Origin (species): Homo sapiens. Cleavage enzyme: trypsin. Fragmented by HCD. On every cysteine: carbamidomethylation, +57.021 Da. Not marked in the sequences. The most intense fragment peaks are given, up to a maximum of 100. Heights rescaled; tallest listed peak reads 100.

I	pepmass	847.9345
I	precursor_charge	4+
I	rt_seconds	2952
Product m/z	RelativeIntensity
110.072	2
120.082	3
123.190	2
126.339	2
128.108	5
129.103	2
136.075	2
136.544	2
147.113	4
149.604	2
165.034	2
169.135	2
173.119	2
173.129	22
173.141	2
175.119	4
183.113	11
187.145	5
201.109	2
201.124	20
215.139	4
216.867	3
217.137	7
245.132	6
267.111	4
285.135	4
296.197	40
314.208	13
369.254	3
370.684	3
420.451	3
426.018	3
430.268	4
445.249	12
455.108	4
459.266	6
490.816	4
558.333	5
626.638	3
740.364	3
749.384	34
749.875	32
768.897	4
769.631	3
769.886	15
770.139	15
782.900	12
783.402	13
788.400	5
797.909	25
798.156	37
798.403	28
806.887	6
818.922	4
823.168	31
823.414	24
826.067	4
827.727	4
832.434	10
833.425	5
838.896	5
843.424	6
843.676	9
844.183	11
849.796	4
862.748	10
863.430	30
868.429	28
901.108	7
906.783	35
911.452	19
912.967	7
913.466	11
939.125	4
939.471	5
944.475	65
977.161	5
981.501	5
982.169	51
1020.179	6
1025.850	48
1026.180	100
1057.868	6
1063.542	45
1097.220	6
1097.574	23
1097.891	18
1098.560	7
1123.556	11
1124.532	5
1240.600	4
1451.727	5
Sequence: VTLMLLDQNNREHVIDAFRPDVTSSSFQR
Reliability: 0.99
Other contenders: none
Formula: C146H234N44O47S; Calculated monoisotopic mass: 3387.6994 Da; Precursor mass error: +2.8 ppm; Intensity explained: 76%; Backbone bonds with an ion: 16 of 28; Source protein: TNF receptor-associated factor 2 (TRAF2, Q12933); Protein positions: 430-458; Protein's organism: Homo sapiens; Neutral mass: 3387.709 Da; Stretches of unproven order: Q8-E12, A17-R19, V22-Q28
Assigned peaks: 175.119 y1, 911.452 y8, 1123.556 y10, 749.384 y13²⁺, 806.887 y14²⁺, 863.430 y15²⁺, 912.967 y16²⁺, 981.501 y17²⁺, 868.429 y22³⁺, 906.783 y23³⁺, 944.475 y24³⁺, 982.169 y25³⁺, 1025.850 y26³⁺, 769.631 y26⁴⁺, 1063.542 y27³⁺, 797.909 y27⁴⁺, 1097.220 y28³⁺, 823.168 y28⁴⁺, 201.124 b2, 314.208 b3, 445.249 b4, 558.333 b5, 782.900 b13²⁺, 832.434 b14²⁺, 788.400 b20³⁺, 740.364 y13-H2O²⁺, 183.113 b2-H2O, 296.197 b3-H2O, 823.414 b14-H2O²⁺, 173.129 a2, 843.424 p-H2O⁴⁺, 843.676 p-NH3⁴⁺, 187.145 int TL-CO, 215.139 int TL, 217.137 int LM-CO, 245.132 int LM, 267.111 int EH, 459.266 int TLML, 110.072 imm. H, 120.082 imm. F, 783.402 b13²⁺+i, 798.156 y27⁴⁺+i, 798.403 y27⁴⁺+2i, 913.466 y16²⁺+i, 1026.180 y26³⁺+i